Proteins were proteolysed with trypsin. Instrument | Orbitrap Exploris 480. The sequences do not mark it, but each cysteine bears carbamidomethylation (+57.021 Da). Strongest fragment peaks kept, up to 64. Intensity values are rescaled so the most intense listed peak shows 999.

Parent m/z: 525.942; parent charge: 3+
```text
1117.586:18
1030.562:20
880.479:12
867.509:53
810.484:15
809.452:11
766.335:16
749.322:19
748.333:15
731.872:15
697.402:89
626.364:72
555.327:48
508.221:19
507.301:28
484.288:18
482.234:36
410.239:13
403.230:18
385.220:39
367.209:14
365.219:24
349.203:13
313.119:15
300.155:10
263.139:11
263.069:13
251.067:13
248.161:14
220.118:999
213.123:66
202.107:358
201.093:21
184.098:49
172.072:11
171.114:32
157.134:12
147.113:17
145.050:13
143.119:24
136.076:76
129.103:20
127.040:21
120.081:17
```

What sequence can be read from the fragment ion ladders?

A neutral mass of 1574.804 Da follows from the precursor at m/z 525.942 with charge 3+.

From a start of water plus a proton (19.018), the y ions read from the C-terminal end:
y1 147.113: +128.095 = K
y2 248.161: +101.048 = T
y3 385.220: +137.059 = H
y4 484.288: +99.068 = V
y5 555.327: +71.039 = A
y6 626.364: +71.037 = A
y7 697.402: +71.038 = A
y8 810.484: +113.082 = L/I
y9 867.509: +57.025 = G
y10 1030.562: +163.053 = Y
y11 1117.586: +87.024 = S
End of the y ladder to MH+: 458.23 = unidentified residues

b series, reading in from the N-terminus, initial value a proton (1.007):
b2 171.114: +170.107 = possibly A + V, or G + L/I
b? 766.335: +595.221 = unidentified residues

Joining the ladders at b 171.114 and y 1117.586: 288.12 = possibly C(+57.02) + K

Combined: [170.107 Da][288.12 Da]SYGLAAAVHTK. These steps give only the mass of each gap. L = Leu or Ile.

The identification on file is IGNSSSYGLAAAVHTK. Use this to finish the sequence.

- IG: calculated 170.106, observed 170.107
- NSS: calculated 288.107, observed 288.12
The peptide's calculated mass is 1574.805 Da.

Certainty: almost certain
Marked peaks: {"y1-H2O+": 129.103, "imm(Y)": 136.076, "a2+": 143.119, "y1+": 147.113, "b2+": 171.114, "y2+": 248.161, "y7++": 349.203, "y3-H2O+": 367.209, "y3+": 385.220, "y4+": 484.288, "y5+": 555.327, "y6+": 626.364, "y7+": 697.402, "y15++": 731.872, "b8-H2O+": 748.333, "b8-NH3+": 749.322, "b8+": 766.335, "y8+": 810.484, "y9+": 867.509, "y10+": 1030.562, "y11+": 1117.586}